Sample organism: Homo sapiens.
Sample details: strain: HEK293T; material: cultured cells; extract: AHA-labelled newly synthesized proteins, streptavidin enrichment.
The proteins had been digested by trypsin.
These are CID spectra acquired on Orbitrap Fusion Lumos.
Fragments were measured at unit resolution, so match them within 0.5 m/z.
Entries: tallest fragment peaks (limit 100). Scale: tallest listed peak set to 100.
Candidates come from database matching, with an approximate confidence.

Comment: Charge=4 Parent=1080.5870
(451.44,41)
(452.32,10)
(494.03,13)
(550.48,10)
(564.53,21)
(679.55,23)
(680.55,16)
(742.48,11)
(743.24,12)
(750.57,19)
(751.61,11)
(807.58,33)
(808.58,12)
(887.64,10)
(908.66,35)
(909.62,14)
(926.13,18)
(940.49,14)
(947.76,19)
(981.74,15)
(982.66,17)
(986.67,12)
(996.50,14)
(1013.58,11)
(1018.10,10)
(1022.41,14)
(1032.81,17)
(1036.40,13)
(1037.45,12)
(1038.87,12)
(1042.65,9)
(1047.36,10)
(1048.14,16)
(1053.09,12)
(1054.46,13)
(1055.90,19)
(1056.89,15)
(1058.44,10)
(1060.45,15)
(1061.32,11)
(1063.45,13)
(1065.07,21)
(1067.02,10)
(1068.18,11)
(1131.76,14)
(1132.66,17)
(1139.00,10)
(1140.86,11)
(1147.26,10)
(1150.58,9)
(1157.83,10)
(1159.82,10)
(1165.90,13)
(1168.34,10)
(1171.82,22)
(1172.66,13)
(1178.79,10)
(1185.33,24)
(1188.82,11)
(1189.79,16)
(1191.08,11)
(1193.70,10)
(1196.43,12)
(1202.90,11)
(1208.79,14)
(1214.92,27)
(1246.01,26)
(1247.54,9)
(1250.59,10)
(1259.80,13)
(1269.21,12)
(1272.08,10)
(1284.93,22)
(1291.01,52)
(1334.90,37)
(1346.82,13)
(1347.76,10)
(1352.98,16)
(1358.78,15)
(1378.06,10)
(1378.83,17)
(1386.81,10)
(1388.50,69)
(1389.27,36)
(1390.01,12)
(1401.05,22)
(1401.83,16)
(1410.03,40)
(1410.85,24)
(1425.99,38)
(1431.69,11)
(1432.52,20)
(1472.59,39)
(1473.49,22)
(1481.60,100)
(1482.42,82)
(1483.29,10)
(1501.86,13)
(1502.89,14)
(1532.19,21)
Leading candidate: [+304.2071]-LEILNVLSDSLPLADDVDLQHVASVTDSFTGADLK[+304.2071] 99%
Molecular formula: C179[13C]14H314N42[15N]4O64
Calculated monoisotopic mass: 4318.3081 Da
Mass error: +2.5 ppm
Intensity explained: 30%
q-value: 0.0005
Organism: Homo sapiens
Neutral mass: 4318.319 Da
Annotated peaks: 451.44 = y1 | 452.32 = y1+i | 564.53 = y2 | 679.55 = y3 | 750.57 = y4 | 751.61 = y4+i | 807.58 = y5 | 808.58 = y5+i | 887.64 = b5 | 908.66 = y6 | 909.62 = y6+i | 986.67 = b6 | 1047.36 = y17²⁺ | 1269.21 = y21²⁺ | 1358.78 = y10 | 1388.50 = b23²⁺ | 1410.03 = y24²⁺ | 1472.59 = b25-H2O²⁺ | 1481.60 = b25²⁺ | 1532.19 = b26²⁺